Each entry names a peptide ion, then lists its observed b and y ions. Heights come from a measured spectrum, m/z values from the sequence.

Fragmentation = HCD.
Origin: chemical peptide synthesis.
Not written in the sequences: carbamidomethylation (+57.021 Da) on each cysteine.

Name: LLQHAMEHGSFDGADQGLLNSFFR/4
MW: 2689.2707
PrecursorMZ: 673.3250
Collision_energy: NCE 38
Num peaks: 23
175.119 43 y1
227.175 14 b2
322.187 13 y2
355.234 9 b3
392.211 4 y6^2
469.256 16 y3
480.740 8 b8^2
492.293 5 b4
552.766 16 b10^2
556.288 45 y4
563.330 9 b5
670.331 100 y5
683.814 18 b12^2
694.370 14 b6
712.325 41 b13^2
712.337 41 b20^3
747.843 23 b14^2
783.415 92 y6
805.357 23 b15^2
823.413 12 b7
896.499 11 y7
897.897 16 b17^2
960.472 6 b8

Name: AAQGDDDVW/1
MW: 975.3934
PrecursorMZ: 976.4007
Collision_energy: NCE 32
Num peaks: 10
143.081 76 b2
205.097 33 y1
271.140 94 b3
304.166 25 y2
328.162 36 b4
443.188 42 b5
558.215 31 b6
673.242 100 b7
772.311 18 b8
834.326 6 y7

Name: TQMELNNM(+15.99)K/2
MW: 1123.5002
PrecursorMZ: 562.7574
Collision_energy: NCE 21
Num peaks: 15
147.113 1 y1
230.114 75 b2
294.148 2 y2
361.154 9 b3
408.191 4 y3
448.204 4 y7^2
490.197 8 b4
512.234 6 y8^2
522.234 13 y4
603.281 4 b5
635.318 15 y5
717.324 1 b6
764.361 24 y6
895.401 100 y7
978.402 1 b8

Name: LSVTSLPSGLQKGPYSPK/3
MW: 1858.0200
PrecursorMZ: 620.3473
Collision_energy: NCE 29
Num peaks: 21
147.113 18 y1
201.123 41 b2
244.166 17 y2
300.192 4 b3
331.198 4 y3
401.239 5 b4
581.317 3 y11^2
591.314 2 y5
629.843 100 y12^2
648.335 13 y6
686.385 26 y13^2
729.901 38 y14^2
776.430 6 y7
780.425 57 y15^2
785.440 5 b8
829.959 29 y16^2
873.475 41 y17^2
904.489 4 y8
955.546 4 b10
1074.594 4 y10
1258.679 22 y12

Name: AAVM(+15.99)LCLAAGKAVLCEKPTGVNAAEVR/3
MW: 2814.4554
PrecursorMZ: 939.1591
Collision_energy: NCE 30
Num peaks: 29
143.081 3 b2
175.119 19 y1
242.150 31 b3
274.187 17 y2
389.185 19 b4
474.267 4 y4
502.269 13 b5
507.272 4 y10^2
571.320 5 y11^2
659.347 3 y6
662.300 5 b6
772.398 13 y14^2
775.384 4 b7
815.437 3 y8
857.451 9 y16^2
916.485 5 y9
917.458 9 b9
950.009 12 y18^2
950.496 20 b18^2
985.528 13 y19^2
1013.537 100 y10
1021.047 29 y20^2
1077.589 11 y21^2
1079.065 11 b21^2
1102.575 49 b11
1141.632 13 y11
1157.604 19 y22^2
1287.664 9 y24^2
1430.706 8 y13

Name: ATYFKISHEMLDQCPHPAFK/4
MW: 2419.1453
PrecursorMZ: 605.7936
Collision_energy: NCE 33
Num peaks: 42
147.113 29 y1
173.092 29 b2
183.113 2 y3^2
294.181 25 y2
300.169 2 y5^2
336.155 5 b3
348.695 10 y6^2
365.218 7 y3
428.710 5 y7^2
462.271 100 y4
474.751 6 b8^2
483.224 2 b4
492.740 3 y8^2
539.272 14 b9^2
566.257 3 y14^3
599.330 9 y5
603.952 2 y15^3
604.792 5 b10^2
606.795 13 y10^2
611.319 5 b5
646.650 11 y16^3
661.334 2 b11^2
672.315 8 y11^2
695.673 13 y17^3
696.383 57 y6
718.848 6 b12^2
724.403 5 b6
736.837 5 y12^2
750.027 7 y18^3
782.877 5 b13^2
805.366 5 y13^2
811.435 5 b7
848.882 10 y14^2
856.413 14 y7
905.424 11 y15^2
969.472 10 y16^2
984.472 9 y8
1077.536 3 b9
1099.499 16 y9
1212.583 7 y10
1343.624 2 y11
1472.666 2 y12

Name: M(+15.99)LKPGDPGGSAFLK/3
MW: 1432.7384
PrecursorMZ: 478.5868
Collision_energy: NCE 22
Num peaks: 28
147.113 3 y1
260.197 2 y2
261.127 3 b2
283.171 1 y5^2
311.682 1 y6^2
329.665 13 b6^2
378.191 7 b7^2
388.719 100 y8^2
389.222 37 b3
406.702 11 b8^2
407.265 1 y3
435.213 2 b9^2
446.232 2 y9^2
478.729 3 b10^2
486.274 1 b4
514.247 1 b11^2
523.269 5 y11^2
543.296 3 b5
565.334 4 y5
587.317 7 y12^2
622.356 17 y6
643.859 2 y13^2
658.323 41 b6
679.377 24 y7
776.430 14 y8
812.397 1 b8
869.419 1 b9
1045.531 1 y11

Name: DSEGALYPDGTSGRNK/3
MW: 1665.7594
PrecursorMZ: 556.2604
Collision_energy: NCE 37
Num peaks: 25
147.113 3 y1
203.066 18 b2
261.156 2 y2
281.159 2 y5^2
331.683 1 y6^2
332.109 2 b3
360.193 13 y7^2
389.130 4 b4
417.257 1 y3
417.707 6 y8^2
460.167 4 b5
466.233 92 y9^2
474.278 6 y4
547.765 26 y10^2
561.310 16 y5
604.307 2 y11^2
639.826 1 y12^2
662.358 6 y6
668.336 3 y13^2
719.379 59 y7
834.406 33 y8
931.459 100 y9
948.395 1 b9
1094.522 12 y10
1207.607 1 y11

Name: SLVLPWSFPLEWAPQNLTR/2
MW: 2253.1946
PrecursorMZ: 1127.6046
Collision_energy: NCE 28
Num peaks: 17
175.119 3 y1
201.123 15 b2
276.167 3 y2
300.192 72 b3
413.276 12 b4
510.329 3 b5
728.405 36 y6
799.442 22 y7
921.470 100 y15^2
930.508 5 b8
978.012 24 y16^2
985.521 19 y8
1114.564 11 y9
1324.701 70 y11
1471.769 10 y12
1558.801 13 y13
1841.933 9 y15

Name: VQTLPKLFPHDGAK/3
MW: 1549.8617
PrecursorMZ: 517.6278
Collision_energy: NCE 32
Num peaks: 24
147.113 27 y1
228.134 33 b2
264.132 1 y5^2
275.171 21 y3
312.659 16 y6^2
329.182 10 b3
386.193 3 y7^2
390.198 11 y4
442.266 2 b4
506.782 11 y9^2
527.257 16 y5
555.309 100 y10^2
611.851 9 y11^2
624.310 73 y6
638.856 1 b11^2
662.375 24 y12^2
667.367 2 b12^2
702.885 1 b13^2
726.404 12 y13^2
771.378 26 y7
780.498 4 b7
884.462 30 y8
1012.557 6 y9
1109.610 23 y10

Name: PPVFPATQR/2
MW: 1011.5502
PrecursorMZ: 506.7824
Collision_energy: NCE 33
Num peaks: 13
175.119 31 y1
195.113 12 b2
286.661 12 y5^2
294.181 23 b3
360.195 34 y6^2
404.225 7 y3
441.250 16 b4
458.256 55 y8^2
475.262 9 y4
572.315 100 y5
719.383 63 y6
818.452 38 y7
915.505 68 y8